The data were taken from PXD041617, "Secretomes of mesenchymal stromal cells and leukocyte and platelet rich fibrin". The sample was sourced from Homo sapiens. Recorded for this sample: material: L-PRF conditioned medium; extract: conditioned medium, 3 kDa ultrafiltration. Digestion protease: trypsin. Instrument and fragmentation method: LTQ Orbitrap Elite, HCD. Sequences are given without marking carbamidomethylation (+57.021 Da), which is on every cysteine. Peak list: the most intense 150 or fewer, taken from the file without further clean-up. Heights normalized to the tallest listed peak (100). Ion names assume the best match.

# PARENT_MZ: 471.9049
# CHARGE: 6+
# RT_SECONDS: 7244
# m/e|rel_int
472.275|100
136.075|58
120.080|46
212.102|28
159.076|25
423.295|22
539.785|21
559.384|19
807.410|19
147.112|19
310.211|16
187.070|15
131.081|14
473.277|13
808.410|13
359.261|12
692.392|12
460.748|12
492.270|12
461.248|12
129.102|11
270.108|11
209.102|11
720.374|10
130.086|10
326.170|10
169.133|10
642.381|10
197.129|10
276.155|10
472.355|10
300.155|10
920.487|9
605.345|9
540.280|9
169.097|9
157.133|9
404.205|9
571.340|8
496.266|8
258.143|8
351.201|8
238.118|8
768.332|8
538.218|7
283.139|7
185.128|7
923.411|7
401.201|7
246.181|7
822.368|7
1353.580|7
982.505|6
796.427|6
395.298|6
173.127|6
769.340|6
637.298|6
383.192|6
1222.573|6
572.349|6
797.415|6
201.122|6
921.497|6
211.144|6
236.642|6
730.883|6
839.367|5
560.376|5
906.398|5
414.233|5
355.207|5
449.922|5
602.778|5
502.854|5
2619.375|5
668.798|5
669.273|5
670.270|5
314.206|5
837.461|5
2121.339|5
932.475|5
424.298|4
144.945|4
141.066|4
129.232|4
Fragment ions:
147.112  y1 +K
355.207  y3 +AH
492.270  y4 +H
605.345  y5 +L
720.374  y6 +D
807.410  y7 +S
404.205  y7 2+
920.487  y8 +L
460.748  y8 2+
496.266  y9 2+ +A
539.785  y10 2+ +S
187.070  b2 +DA
300.155  b3 +L
401.201  b4 +T
1222.573  b12
1353.580  b13 +M
129.102  y1-H2O
130.086  y1-NH3
238.118  y4-NH3 2+
383.192  b4-H2O
602.778  b12-H2O 2+
668.798  b13-NH3 2+
159.076  a2
283.139  internal PNA
461.248  y8 2+ M+1
808.410  y7 M+1
921.497  y8 M+1
Likeliest peptide: DALTNAVAHVDDMPNALSALSDLHAHK (secure, 99%)
PTMs: none; Monoisotopic mass: 2825.3766 Da; Protein match: Hemoglobin subunit alpha (HBA1, P69905); Position in protein: 65-91; Measured neutral mass: 2825.386 Da; Cleavage: one end was not made by the enzyme; Residues whose order the peaks leave open: D1-A2, N5-D12, P14-L17, A25-H26